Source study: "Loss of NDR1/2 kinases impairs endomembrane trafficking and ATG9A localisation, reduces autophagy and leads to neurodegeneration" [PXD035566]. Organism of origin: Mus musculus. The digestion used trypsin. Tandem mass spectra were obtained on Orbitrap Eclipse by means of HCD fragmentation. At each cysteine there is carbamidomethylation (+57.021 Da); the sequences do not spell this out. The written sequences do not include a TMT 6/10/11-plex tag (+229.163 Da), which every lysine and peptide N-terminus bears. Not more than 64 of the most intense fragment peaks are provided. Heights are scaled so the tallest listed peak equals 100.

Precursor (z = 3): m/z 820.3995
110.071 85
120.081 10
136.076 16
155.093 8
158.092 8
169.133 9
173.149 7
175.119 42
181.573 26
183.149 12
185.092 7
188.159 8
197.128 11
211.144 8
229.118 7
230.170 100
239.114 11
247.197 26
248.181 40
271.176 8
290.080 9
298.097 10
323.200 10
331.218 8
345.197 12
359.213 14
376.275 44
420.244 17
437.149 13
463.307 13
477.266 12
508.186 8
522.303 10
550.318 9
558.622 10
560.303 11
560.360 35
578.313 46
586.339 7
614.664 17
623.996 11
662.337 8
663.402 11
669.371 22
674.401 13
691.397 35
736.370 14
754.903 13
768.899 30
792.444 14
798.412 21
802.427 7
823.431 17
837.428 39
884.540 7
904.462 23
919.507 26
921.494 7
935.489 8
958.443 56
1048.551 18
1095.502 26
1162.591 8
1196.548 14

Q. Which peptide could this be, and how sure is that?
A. W[Trp->Kynurenin]GTIEVENTTHCEFAYLR [90%]

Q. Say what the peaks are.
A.
| m/z | ion |
|---|---|
| 230.170 | tag ion |
| 110.071 | Imm-H |
| 958.443 | y7 |
| 578.313 | b3 |
| 175.119 | y1 |
| 691.397 | b4 |
| 919.507 | b6 |
| 1095.502 | y8 |
| 669.371 | y5 |
| 798.412 | y6 |
| 1048.551 | b7 |
| 420.244 | b1 |
| 136.076 | Imm-Y |
| 1196.548 | y9 |
| 437.149 | int(CEF) |
| 477.266 | b2 |
| 239.114 | int(TH) |
| 663.402 | a4 |
| 560.303 | b3-H2O |
| 298.097 | int(HC) |
| 120.081 | Imm-F |
| 522.303 | y4 |
| 290.080 | int(CE) |
| 550.318 | a3 |
| 158.092 | y1-NH3 |
| 508.186 | int(CEFA) |
| 271.176 | y2-NH3 |
| 1162.591 | b8 |
| 229.118 | int(EV) |
| 802.427 | b5-H2O |